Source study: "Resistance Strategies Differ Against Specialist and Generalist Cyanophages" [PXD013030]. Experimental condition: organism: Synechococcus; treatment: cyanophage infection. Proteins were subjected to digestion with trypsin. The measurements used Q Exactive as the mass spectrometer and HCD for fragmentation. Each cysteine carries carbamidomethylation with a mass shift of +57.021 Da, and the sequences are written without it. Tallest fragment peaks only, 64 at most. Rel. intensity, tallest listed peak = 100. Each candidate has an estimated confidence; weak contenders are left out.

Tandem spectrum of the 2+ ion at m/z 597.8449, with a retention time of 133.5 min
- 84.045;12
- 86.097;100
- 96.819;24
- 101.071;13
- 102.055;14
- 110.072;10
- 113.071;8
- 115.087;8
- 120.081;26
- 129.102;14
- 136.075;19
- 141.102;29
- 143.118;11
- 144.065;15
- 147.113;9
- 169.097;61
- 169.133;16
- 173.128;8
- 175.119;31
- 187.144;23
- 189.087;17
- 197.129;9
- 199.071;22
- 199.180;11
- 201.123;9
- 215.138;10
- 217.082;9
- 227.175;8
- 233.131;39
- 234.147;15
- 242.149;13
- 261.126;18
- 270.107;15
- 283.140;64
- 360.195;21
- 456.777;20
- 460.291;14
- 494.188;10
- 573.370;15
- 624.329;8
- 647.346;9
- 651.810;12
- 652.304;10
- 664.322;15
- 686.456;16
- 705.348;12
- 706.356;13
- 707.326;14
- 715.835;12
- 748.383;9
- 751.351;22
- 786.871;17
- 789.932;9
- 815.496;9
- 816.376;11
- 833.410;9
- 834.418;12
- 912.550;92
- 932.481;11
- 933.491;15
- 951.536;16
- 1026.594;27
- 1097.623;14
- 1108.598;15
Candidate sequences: {"PANPELILTAR": "confident"}
Elemental formula: C53H91N15O16
Bonds covered: 8 of 10
Observed mass: 1193.675 Da
Termini: one end was not made by the enzyme
Identified fragments: 175.119 (y1), 460.291 (y4), 573.370 (y5), 686.456 (y6), 815.496 (y7), 912.550 (y8), 456.777 (y8 2+), 1026.594 (y9), 1097.623 (y10), 169.097 (b2), 283.140 (b3), 141.102 (a2), 187.144 (internal LT-CO), 197.129 (internal LT-H2O), 199.180 (internal LI-CO), 215.138 (internal LT), 227.175 (internal LI), 84.045 (imm. E-H2O), 86.097 (imm. L/I), 102.055 (imm. E)